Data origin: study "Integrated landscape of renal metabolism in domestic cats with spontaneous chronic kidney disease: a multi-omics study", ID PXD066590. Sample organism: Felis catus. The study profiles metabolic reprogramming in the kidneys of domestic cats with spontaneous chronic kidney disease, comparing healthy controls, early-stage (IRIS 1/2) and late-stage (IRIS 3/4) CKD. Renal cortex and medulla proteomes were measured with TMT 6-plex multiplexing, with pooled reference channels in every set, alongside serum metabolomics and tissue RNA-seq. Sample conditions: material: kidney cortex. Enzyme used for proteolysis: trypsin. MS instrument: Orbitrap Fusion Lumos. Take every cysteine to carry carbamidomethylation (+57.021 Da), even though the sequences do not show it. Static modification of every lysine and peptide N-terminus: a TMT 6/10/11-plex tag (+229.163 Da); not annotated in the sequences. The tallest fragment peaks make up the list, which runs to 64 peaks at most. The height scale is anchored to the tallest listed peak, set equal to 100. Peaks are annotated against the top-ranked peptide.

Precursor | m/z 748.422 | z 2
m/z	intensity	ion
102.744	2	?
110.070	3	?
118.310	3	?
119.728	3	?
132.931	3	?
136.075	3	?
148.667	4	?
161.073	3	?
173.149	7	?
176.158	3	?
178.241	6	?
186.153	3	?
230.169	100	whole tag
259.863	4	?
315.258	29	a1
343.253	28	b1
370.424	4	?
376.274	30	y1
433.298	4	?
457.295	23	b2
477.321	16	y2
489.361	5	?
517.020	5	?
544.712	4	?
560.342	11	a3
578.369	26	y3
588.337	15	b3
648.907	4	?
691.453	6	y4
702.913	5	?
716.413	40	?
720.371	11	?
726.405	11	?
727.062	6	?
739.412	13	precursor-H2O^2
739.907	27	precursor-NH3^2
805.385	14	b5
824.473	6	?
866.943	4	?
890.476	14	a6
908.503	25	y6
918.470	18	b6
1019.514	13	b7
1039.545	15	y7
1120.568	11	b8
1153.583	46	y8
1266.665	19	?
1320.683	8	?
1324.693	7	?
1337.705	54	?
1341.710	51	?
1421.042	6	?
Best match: INMCGLTTK
Assignment confidence: 0.99
Modified residues: only the fixed ones
Formula: C58[13C]8H116N14[15N]2O18S2
Share of listed intensity explained: 61%
Bond coverage: 7 of 8
Neutral mass: 1494.829 Da